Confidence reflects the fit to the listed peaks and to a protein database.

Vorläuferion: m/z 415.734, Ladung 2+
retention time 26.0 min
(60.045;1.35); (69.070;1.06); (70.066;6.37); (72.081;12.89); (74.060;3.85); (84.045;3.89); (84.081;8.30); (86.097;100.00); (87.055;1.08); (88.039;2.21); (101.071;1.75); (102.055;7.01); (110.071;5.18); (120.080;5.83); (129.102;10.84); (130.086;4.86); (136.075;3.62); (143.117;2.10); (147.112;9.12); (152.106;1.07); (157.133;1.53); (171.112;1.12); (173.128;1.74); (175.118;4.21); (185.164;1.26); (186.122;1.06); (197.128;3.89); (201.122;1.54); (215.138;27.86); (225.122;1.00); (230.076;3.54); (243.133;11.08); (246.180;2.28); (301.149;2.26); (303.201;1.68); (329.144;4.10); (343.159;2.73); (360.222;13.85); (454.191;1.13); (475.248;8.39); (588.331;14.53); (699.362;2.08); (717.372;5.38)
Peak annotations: 72.081 = imm V; 84.045 = imm E-H2O; 84.081 = imm K-NH3; 86.097 = imm L/I; 88.039 = imm D; 102.055 = imm E; 129.102 = y1-H2O; 130.086 = y1-NH3; 147.112 = y1; 215.138 = a2; 225.122 = b2-H2O; 230.076 = int. DGG; 243.133 = b2; 246.180 = y2; 303.201 = y3; 329.144 = int. DGGV; 343.159 = int. IDGG; 360.222 = y4; 475.248 = y5; 588.331 = y6; 699.362 = y7-H2O; 717.372 = y7
Call: LEIDGGVK, probability 0.99
PTMs: none
Elemental formula: C36H63N9O13
Theoretical neutral mass: 829.4545 Da
Share of listed intensity explained: 83%
Backbone bonds with an ion: 7 of 7
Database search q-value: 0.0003
Species: Phaeodactylum tricornutum
Order not fixed by the main ion series: none

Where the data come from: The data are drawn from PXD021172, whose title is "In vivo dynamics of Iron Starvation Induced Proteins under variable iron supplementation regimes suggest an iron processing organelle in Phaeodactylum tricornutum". The sample comes from Phaeodactylum tricornutum. Experimental condition: material: cells. The proteins underwent trypsin digestion. For these measurements the instrument was Q Exactive Plus.